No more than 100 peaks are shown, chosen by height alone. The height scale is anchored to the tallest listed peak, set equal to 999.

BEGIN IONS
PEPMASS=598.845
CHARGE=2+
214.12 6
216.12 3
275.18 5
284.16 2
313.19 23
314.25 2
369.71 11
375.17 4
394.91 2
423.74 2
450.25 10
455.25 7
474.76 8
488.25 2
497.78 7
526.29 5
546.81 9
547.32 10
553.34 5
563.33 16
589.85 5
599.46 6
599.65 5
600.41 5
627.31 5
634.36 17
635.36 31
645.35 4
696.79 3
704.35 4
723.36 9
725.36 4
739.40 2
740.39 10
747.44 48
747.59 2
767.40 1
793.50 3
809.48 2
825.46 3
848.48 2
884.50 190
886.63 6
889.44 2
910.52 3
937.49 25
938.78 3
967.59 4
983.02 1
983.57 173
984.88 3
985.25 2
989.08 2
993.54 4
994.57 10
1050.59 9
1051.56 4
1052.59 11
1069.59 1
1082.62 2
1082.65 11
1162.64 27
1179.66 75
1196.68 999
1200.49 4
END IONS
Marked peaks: 634.36 -> y4, 747.44 -> y5 +L, 884.50 -> y6 +H, 983.57 -> y7 +V, 1082.65 -> y8 +V, 214.12 -> b2 +NV, 313.19 -> b3 +V, 450.25 -> b4 +H, 563.33 -> b5 +L, 723.36 -> b6 +C[Carbamidomethyl], 937.49 -> b7 +K[hydroxyisobutyryl], 1050.59 -> b8 +L, 589.85 -> prec-H2O++, 1196.68 -> prec, 488.25 -> internal LC[Carbamidomethyl]K[hydroxyisobutyryl]
Sequence: NVVHLC[Carbamidomethyl]K[hydroxyisobutyryl]LK (0.90)
Modified residues: carbamidomethylation on C6 and hydroxyisobutyrylation on K7; Elemental formula: C53H93N15O14S; Monoisotopic mass: 1195.6747 Da; Bonds covered: 8 of 8; From protein: Threonine synthase-like 2 (Thnsl2, Q80W22); Order taken from the database: none

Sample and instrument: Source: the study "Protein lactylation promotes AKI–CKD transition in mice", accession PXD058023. Biological source: Mus musculus. The protease here was trypsin. The experiment used timsTOF Pro as its mass spectrometer. Charge deconvolution was applied to those fragments whose charge was readable.